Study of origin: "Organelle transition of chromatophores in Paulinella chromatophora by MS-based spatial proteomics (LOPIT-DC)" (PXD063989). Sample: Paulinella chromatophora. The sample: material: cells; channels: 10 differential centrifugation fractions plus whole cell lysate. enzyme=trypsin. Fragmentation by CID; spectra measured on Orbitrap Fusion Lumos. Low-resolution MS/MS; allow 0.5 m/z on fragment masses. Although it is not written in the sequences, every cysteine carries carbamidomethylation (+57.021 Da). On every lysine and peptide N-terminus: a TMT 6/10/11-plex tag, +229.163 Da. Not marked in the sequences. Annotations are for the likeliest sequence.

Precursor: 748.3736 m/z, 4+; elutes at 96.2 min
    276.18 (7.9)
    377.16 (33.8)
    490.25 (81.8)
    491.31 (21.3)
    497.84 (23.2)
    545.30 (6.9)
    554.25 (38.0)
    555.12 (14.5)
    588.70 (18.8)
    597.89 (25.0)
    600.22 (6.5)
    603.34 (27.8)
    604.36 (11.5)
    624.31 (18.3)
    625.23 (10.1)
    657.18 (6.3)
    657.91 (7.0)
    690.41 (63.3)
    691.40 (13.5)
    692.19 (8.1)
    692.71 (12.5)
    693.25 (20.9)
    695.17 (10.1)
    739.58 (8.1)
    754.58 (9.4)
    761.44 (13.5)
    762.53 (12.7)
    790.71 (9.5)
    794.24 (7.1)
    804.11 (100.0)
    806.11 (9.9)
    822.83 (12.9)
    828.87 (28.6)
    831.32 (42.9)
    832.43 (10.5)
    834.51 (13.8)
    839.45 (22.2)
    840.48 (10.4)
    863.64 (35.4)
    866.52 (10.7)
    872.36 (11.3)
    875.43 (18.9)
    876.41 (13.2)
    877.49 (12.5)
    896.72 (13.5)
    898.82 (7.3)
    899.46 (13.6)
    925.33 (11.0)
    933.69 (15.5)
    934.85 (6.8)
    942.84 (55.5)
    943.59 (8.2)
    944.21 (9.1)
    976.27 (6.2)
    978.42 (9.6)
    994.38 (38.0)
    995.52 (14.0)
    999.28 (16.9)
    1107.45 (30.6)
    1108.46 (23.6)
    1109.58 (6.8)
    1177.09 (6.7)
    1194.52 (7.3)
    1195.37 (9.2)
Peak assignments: y2 +TR = 276.18 | y3 +T = 377.16 | y4 +I = 490.25 | y5 +I = 603.34 | y6 +S = 690.41 | y7 +A = 761.44 | y8 +N = 875.43 | y10^2 +YC = 600.22 | y11^2 +D = 657.18 | y12^2 +A = 693.25 | y15^2 +NQV = 863.64 | y16^2 +A = 898.82 | y17^2 +S = 942.84 | y18^2 +I = 999.28 | y21^2 +TEY = 1195.37 | b6 = 831.32 | b7 +Y = 994.38 | b8 +I = 1107.45 | b8^2 = 554.25 | b12^2 = 754.58 | b13^2 +V = 804.11 | b14^2 +A = 839.45 | b16^2 +DY = 978.42 | y4 isotope = 491.31 | y5 isotope = 604.36 | y6 isotope = 691.40 | b6 isotope = 832.43 | y8 isotope = 876.41 | b7 isotope = 995.52 | b8 isotope = 1108.46
Candidates:
#1 NVTGTEYISANQVADYCNASIITTR - almost certain
Mods: only the fixed ones
Elemental formula: C124[13C]4H205N34[15N]O45S
Theoretical neutral mass: 2989.4654 Da
Intensity explained: 66%
Cleavages seen: 18 of 24
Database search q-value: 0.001
Observed mass: 2989.465 Da
Residues whose order the peaks leave open: N1-G4, T5-E6, N11-Q12, T24-R25